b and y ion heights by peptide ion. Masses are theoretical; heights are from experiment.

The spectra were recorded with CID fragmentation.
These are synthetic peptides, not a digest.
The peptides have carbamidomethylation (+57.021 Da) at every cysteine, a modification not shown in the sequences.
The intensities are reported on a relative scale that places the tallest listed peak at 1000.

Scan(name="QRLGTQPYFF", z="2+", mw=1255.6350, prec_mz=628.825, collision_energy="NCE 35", mz_array=[285.167, 313.155, 342.693, 391.219, 398.251, 455.272, 472.751, 476.218, 546.285, 556.320, 573.271, 684.379, 701.329, 781.432, 802.377, 859.398, 944.495, 972.483, 1091.563, 1128.584], intensity_array=[44, 260, 3, 20, 25, 27, 134, 11, 1000, 72, 715, 707, 34, 14, 15, 16, 324, 71, 36, 2], annotation=["b2+", "y2+", "b6++", "b7++", "b3+", "b4+", "b8++", "y3+", "b9++", "b5+", "y4+", "b6+", "y5+", "b7+", "y6+", "y7+", "b8+", "y8+", "b9+", "y9+"])

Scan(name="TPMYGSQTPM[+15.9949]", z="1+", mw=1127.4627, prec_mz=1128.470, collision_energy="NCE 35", mz_array=[330.148, 364.154, 492.212, 493.212, 550.233, 579.244, 636.266, 637.265, 765.324, 799.329, 866.371, 930.370, 963.424, 1027.422], intensity_array=[4, 30, 22, 45, 32, 15, 52, 36, 252, 113, 1000, 86, 35, 31], annotation=["b3+", "y3+", "y4+", "b4+", "b5+", "y5+", "y6+", "b6+", "b7+", "y7+", "b8+", "y8+", "b9+", "y9+"])

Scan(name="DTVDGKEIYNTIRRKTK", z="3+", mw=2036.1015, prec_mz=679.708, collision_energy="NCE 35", mz_array=[217.082, 248.160, 316.150, 373.172, 376.255, 401.275, 431.177, 488.199, 508.820, 511.245, 532.357, 568.267, 590.352, 616.294, 646.893, 675.333, 688.458, 711.415, 745.336, 753.383, 775.462, 801.542, 803.973, 831.434, 858.420, 861.487, 895.481, 902.589, 911.021, 946.005, 961.545, 1016.632, 1021.484, 1135.527, 1179.696, 1236.574, 1292.780, 1549.917], intensity_array=[36, 4, 15, 4, 14, 8, 24, 13, 14, 18, 53, 4, 71, 91, 238, 2, 4, 371, 33, 11, 110, 11, 716, 92, 15, 1000, 32, 104, 381, 39, 7, 5, 3, 2, 2, 1, 1, 1], annotation=["b2+", "y2+", "b3+", "b7++", "y3+", "y6++", "b4+", "b5+", "y8++", "b9++", "y4+", "b10++", "y9++", "b6+", "y10++", "b12++", "y5+", "y11++", "b7+", "b13++", "y12++", "y6+", "y13++", "b14++", "b8+", "y14++", "b15++", "y7+", "y15++", "b16++", "y16++", "y8+", "b9+", "b10+", "y9+", "b11+", "y10+", "y12+"])

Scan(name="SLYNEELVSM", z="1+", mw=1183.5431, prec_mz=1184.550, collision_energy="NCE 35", mz_array=[336.159, 364.187, 449.243, 478.230, 578.285, 607.272, 707.328, 736.315, 821.371, 849.399, 948.467, 984.434, 1035.499, 1097.518], intensity_array=[1, 4, 6, 2, 11, 29, 15, 65, 36, 221, 1000, 30, 368, 1], annotation=["y3+", "b3+", "y4+", "b4+", "y5+", "b5+", "y6+", "b6+", "y7+", "b7+", "b8+", "y8+", "b9+", "y9+"])

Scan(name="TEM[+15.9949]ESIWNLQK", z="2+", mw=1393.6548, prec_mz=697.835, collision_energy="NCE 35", mz_array=[231.098, 275.171, 378.133, 388.255, 401.235, 502.298, 507.176, 509.272, 582.790, 594.208, 647.311, 688.378, 707.292, 801.462, 888.494, 893.371, 1007.414, 1017.536, 1120.498, 1164.572, 1248.557, 1293.614], intensity_array=[61, 92, 63, 150, 1, 530, 145, 9, 577, 101, 45, 1000, 80, 260, 417, 185, 75, 295, 139, 263, 149, 1], annotation=["b2+", "y2+", "b3+", "y3+", "y6++", "y4+", "b4+", "y8++", "y9++", "b5+", "y10++", "y5+", "b6+", "y6+", "y7+", "b7+", "b8+", "y8+", "b9+", "y9+", "b10+", "y10+"])

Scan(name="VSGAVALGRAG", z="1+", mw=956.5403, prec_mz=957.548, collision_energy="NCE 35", mz_array=[303.178, 315.166, 360.199, 414.235, 473.283, 485.272, 544.320, 598.356, 643.389, 655.377, 714.426, 771.447, 811.478, 858.479, 882.516], intensity_array=[16, 53, 47, 29, 50, 114, 76, 109, 48, 35, 54, 154, 1000, 37, 299], annotation=["y3+", "b4+", "y4+", "b5+", "y5+", "b6+", "y6+", "b7+", "y7+", "b8+", "y8+", "y9+", "b9+", "y10+", "b10+"])

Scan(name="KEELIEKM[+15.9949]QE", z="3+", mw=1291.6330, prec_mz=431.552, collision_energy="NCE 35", mz_array=[148.060, 194.097, 250.639, 258.145, 276.119, 276.128, 307.181, 340.650, 371.703, 387.187, 397.192, 423.154, 435.750, 453.734, 500.271, 509.268, 518.255, 551.249, 573.297, 582.776, 613.356, 680.292, 742.398, 793.376, 870.493, 906.460, 1017.529], intensity_array=[116, 1, 8, 35, 39, 39, 416, 147, 260, 41, 87, 28, 5, 7, 1000, 88, 25, 205, 631, 54, 371, 425, 42, 4, 23, 1, 1], annotation=["y1+", "b3++", "b4++", "b2+", "y2+", "y4++", "b5++", "y5++", "b6++", "b3+", "y6++", "y3+", "b7++", "y7++", "b4+", "b8++", "y8++", "y4+", "b9++", "y9++", "b5+", "y5+", "b6+", "y6+", "b7+", "y7+", "b8+"])

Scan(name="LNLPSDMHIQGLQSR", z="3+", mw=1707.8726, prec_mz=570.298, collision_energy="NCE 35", mz_array=[175.119, 228.134, 252.150, 262.151, 341.218, 344.690, 390.210, 401.233, 438.271, 454.718, 469.762, 503.294, 511.260, 525.303, 535.282, 560.315, 575.290, 592.796, 603.800, 636.312, 640.330, 660.342, 684.838, 688.374, 724.372, 741.380, 771.371, 798.402, 801.458, 908.429, 938.517, 1021.514, 1069.557, 1184.584, 1206.594, 1271.616], intensity_array=[1, 329, 1, 2, 222, 1, 5, 8, 6, 3, 12, 7, 8, 9, 121, 26, 1, 20, 3, 224, 35, 4, 10, 18, 4, 1000, 2, 64, 8, 4, 4, 1, 3, 1, 1, 1], annotation=["y1+", "b2+", "y4++", "y2+", "b3+", "y6++", "y3+", "y7++", "b4+", "b8++", "y8++", "y4+", "b9++", "b5+", "y9++", "y5+", "b10++", "y10++", "b11++", "y11++", "b6+", "b12++", "y12++", "y6+", "b13++", "y13++", "b7+", "y14++", "y7+", "b8+", "y8+", "b9+", "y9+", "y10+", "b11+", "y11+"])

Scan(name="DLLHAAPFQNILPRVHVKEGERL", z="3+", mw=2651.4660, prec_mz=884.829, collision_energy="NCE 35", mz_array=[288.203, 302.158, 311.171, 342.202, 366.206, 417.246, 433.232, 474.267, 479.261, 484.270, 497.261, 550.298, 554.283, 603.310, 621.336, 660.381, 667.367, 716.923, 718.388, 731.405, 773.465, 830.473, 830.486, 843.478, 865.457, 894.516, 912.007, 961.542, 967.532, 968.050, 993.515, 1016.576, 1025.589, 1052.095, 1066.600, 1087.613, 1090.110, 1107.558, 1118.621, 1156.143, 1183.142, 1212.685, 1220.642, 1222.702, 1261.193, 1319.754, 1333.726, 1430.779, 1432.838], intensity_array=[9, 2, 3, 7, 5, 1, 4, 28, 77, 8, 6, 142, 20, 24, 148, 65, 10, 24, 14, 11, 18, 48, 48, 25, 15, 14, 8, 25, 13, 24, 7, 1000, 22, 717, 7, 760, 35, 8, 3, 213, 5, 25, 9, 1, 1, 4, 13, 1, 2], annotation=["y2+", "y5++", "b6++", "b3+", "y6++", "y3+", "b8++", "y4+", "b4+", "y8++", "b9++", "b5+", "b10++", "y5+", "b6+", "y11++", "b12++", "y12++", "b7+", "y6+", "y13++", "y7+", "y14++", "b15++", "b8+", "y15++", "b16++", "b17++", "y8+", "y16++", "b9+", "y17++", "b18++", "y18++", "y9+", "y19++", "b19++", "b10+", "b20++", "y20++", "b21++", "y21++", "b11+", "y10+", "b22++", "y11+", "b12+", "b13+", "y12+"])